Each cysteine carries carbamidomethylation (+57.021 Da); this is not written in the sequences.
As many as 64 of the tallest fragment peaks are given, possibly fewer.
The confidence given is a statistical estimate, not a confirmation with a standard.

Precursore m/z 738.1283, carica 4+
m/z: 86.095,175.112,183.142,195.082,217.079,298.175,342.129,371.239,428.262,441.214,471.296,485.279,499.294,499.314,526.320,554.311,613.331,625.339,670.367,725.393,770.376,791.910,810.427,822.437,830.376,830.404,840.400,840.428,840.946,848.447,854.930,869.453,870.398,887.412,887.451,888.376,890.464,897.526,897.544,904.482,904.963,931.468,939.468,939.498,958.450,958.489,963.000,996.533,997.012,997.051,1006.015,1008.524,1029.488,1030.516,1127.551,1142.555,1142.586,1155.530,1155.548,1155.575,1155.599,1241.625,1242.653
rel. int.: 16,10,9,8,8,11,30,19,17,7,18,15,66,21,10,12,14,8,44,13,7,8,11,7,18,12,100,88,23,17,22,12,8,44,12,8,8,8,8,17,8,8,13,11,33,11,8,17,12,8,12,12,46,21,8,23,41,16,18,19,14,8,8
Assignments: 86.095 (imm L/I); 342.129 (internal-PED); 371.239 (y3); 428.262 (b4); 485.279 (y4); 499.294 (b5); 613.331 (y5); 670.367 (y6); 725.393 (b7); 791.910 (y15(2+)); 830.404 (y7); 840.428 (b8); 848.447 (y16(2+)); 854.930 (b16(2+)); 870.398 (y8-NH3); 887.412 (y8); 904.482 (b17(2+)); 939.498 (b9); 958.450 (y9); 996.533 (b19(2+)); 997.012 (y19-H2O(2+)); 1006.015 (y19(2+)); 1008.524 (b10-H2O); 1029.488 (y10); 1142.586 (y11); 1155.575 (b11); 1241.625 (y12)
Best match: RATVAPEDVSEVIFGHVLAAGCGQNPVR
Probability correct: 99%
Alternatives: none
Molecular formula: C127H205N39O40S
Theoretical neutral mass: 2948.4927 Da
Precursor error: -2.9 ppm
Share of listed intensity explained: 56%
Source protein: Acetyl-CoA acetyltransferase, cytosolic (ACAT2, Q9BWD1)
Residues: 44-71
Species: Homo sapiens
Measured neutral mass: 2948.484 Da
Order not shown by the fragments: R1-V4, P6-E7, S10-E11, F14-H16, P26-R28

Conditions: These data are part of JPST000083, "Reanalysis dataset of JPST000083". This sample is of Homo sapiens origin. The sample: strain: 414C2 induced pluripotent stem cell line; material: cells. Digested with trypsin. Recorded on TripleTOF 5600.